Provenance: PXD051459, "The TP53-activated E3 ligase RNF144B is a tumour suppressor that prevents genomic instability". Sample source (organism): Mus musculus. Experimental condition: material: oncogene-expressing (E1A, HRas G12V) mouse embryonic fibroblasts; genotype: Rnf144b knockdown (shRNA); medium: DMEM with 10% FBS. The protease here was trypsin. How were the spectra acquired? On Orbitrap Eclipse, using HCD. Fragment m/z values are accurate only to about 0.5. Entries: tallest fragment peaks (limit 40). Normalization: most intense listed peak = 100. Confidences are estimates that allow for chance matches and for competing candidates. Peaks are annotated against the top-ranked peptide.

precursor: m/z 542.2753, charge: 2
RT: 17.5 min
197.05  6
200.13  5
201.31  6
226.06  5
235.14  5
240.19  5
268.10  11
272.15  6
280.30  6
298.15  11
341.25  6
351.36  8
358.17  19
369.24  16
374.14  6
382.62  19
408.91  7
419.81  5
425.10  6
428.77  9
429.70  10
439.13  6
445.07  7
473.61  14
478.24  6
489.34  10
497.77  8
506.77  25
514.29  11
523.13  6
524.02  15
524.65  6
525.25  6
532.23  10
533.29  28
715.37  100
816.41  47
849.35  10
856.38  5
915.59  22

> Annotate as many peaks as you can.
a3 240.19, b3 268.10, a4 341.25, b4-H2O 351.36, y7(2+) 358.17, b4 369.24, y8(2+) 408.91, y5 489.34, y10-H2O(2+) 497.77, y10(2+) 506.77, precursor-H2O(2+) 533.29, y7 715.37, y8 816.41, y9 915.59

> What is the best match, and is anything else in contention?
APVTPEGAEGR - 99%

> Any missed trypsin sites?
It has none.

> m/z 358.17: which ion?
For m/z 358.17, the assignment is y7(2+): the last 7 residues (PEGAEGR), charge 2+.

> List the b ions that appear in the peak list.
b3 and b4.